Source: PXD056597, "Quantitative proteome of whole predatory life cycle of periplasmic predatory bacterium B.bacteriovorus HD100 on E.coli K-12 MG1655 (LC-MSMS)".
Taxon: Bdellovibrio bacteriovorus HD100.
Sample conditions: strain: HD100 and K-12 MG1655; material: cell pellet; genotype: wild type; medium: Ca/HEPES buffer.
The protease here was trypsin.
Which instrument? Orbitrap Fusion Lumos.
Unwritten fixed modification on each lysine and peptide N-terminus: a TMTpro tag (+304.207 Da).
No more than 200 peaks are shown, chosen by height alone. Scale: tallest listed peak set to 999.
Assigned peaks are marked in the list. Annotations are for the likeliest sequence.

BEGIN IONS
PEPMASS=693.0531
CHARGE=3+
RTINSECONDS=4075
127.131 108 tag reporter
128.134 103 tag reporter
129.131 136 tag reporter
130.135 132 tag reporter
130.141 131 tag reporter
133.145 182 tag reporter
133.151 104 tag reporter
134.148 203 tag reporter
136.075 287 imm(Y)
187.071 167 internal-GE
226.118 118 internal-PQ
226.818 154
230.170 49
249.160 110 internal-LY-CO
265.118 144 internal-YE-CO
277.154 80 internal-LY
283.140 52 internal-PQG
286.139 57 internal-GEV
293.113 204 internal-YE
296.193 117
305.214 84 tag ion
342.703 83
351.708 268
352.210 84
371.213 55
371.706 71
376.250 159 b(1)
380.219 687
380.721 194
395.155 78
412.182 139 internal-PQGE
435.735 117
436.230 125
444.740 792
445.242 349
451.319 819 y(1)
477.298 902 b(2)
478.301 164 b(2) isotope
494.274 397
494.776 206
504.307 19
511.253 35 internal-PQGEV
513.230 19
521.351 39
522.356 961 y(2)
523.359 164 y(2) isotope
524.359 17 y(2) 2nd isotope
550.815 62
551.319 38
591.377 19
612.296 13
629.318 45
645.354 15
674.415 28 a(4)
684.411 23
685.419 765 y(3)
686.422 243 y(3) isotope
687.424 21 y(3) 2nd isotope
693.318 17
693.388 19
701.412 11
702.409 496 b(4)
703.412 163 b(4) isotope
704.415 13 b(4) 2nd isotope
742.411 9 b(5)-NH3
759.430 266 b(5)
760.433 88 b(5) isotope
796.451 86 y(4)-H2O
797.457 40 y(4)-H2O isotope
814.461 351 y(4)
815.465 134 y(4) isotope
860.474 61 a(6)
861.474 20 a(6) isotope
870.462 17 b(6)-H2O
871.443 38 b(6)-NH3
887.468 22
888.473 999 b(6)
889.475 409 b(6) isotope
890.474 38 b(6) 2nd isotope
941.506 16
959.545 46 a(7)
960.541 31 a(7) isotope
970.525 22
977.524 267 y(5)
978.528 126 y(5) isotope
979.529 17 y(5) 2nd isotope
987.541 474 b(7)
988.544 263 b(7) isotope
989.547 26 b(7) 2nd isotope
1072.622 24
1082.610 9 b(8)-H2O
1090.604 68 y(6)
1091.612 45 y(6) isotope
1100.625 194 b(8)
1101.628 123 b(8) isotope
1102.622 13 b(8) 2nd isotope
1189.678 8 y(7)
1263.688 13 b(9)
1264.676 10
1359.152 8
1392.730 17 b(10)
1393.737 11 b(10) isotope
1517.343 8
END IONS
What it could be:
  ATPQGEVLYEYAK, 99%
Modifications: only the fixed ones | Elemental formula: C83[13C]14H151N17[15N]4O28 | Precursor mass error: -0.7 ppm | Matched intensity: 73% | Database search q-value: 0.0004 | Precursor neutral mass: 2076.137 Da